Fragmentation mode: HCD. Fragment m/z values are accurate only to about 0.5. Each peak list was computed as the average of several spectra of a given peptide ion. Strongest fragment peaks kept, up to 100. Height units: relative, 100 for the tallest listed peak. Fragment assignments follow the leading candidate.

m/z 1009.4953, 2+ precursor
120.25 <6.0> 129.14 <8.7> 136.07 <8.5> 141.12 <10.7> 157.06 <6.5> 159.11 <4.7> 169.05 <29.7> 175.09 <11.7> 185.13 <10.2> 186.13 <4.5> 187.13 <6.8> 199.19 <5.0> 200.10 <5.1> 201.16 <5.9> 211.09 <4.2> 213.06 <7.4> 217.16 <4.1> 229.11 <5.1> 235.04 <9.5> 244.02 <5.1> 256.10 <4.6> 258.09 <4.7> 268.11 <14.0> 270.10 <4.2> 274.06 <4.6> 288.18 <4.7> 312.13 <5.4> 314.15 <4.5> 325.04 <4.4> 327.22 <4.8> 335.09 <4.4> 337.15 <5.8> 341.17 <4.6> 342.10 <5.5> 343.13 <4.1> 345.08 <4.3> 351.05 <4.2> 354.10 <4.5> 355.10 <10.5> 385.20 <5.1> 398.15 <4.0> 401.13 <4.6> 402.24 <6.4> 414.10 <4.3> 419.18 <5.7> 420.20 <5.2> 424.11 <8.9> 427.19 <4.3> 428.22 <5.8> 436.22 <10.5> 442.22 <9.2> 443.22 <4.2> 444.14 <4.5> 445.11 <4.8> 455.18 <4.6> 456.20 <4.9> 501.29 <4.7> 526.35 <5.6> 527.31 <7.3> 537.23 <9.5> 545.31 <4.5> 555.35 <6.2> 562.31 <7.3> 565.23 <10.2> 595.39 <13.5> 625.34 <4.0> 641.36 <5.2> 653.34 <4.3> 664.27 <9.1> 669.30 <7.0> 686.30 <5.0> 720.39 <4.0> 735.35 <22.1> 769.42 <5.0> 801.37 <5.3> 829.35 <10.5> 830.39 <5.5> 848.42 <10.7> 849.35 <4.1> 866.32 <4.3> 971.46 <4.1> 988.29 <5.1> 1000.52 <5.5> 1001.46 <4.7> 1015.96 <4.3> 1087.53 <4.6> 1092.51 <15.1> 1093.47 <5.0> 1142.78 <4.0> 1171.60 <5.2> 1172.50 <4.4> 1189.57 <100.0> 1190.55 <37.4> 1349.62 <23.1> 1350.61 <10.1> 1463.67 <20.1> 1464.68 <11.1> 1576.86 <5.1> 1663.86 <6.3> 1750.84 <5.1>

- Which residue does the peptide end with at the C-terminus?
  That is arginine (R).

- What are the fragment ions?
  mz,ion
175.09,y1+
335.09,y2+
436.22,y3+
565.23,y4+
664.27,y5+
735.35,y6+
848.42,y7+
1092.51,y9+
1189.57,y10+
595.39,y10++
1349.62,y11+
1463.67,y12+
1576.86,y13+
1663.86,y14+
1750.84,y15+
169.05,b2+
268.11,b3+
355.10,b4+
442.22,b5+
555.35,b6+
669.30,b7+
829.35,b8+
157.06,y1-H2O+
419.18,y3-NH3+
1171.60,y10-H2O+
337.15,b4-H2O+
424.11,b5-H2O+
537.23,b6-H2O+
141.12,a2+
327.22,a4+
527.31,a6+
641.36,a7+
801.37,a8+
1000.52,precursor-H2O++
849.35,y7+ isotope
1093.47,y9+ isotope
1190.55,y10+ isotope
1350.61,y11+ isotope
1464.68,y12+ isotope

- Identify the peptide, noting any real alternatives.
  PAVSSLNC(+57.02)PPFIAVETC(+57.02)R
Conf.: 0.99

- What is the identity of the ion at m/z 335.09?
  m/z 335.09 is labelled y2+, which refers to the last 2 residues (CR), charge 1+.

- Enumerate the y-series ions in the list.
  y1, y2, y3, y4, y5, y6, y7, y9, y10, y11, y12, y13, y14 and y15.

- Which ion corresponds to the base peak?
  m/z 1189.57 = y10+; the last 10 residues (PPFIAVETCR), charge 1+.